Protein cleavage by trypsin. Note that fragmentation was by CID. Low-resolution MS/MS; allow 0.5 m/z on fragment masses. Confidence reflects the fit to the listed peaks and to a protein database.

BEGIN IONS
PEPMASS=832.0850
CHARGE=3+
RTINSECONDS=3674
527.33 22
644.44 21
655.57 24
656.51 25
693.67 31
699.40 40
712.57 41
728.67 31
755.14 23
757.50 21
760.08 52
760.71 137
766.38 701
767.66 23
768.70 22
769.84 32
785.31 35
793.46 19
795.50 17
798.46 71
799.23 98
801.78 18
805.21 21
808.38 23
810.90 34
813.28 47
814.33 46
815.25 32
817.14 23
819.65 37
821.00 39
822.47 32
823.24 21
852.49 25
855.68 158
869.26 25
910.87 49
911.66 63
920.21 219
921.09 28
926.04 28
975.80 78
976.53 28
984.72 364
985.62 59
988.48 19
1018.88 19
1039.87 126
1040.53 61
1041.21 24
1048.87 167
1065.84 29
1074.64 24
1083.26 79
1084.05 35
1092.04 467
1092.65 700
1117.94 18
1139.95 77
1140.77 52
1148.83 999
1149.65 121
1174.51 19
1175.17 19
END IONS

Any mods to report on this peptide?
No, there is none to report.

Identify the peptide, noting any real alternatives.
VVISQEENGDDIDHDALLAEAIK
Reliability: 0.99
Runners-up: none close

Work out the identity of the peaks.
527.33 [b_5]; 644.44 [y_6]; 656.51 [b_6]; 712.57 [y_13^2]; 757.50 [y_7]; 766.38 [y_21^3]; 769.84 [y_14^2]; 785.31 [b_7]; 798.46 [y_15^2]; 799.23 [y_22^3]; 855.68 [y_16^2]; 920.21 [y_17^2]; 984.72 [y_18^2]; 1039.87 [y_19-18^2 or y_19-17^2]; 1048.87 [y_19^2]; 1092.04 [y_20^2]; 1148.83 [y_21^2]

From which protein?
Band 4.1-like protein 3 (CGI_10015239, K1RFT1), residues 1494 to 1516; number of other genes with the same peptide: 4.

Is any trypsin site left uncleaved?
None were missed.

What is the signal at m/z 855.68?
The peak at m/z 855.68 comes from y_16^2, that is, the last 16 residues (NGDDIDHDALLAEAIK), charge 2+.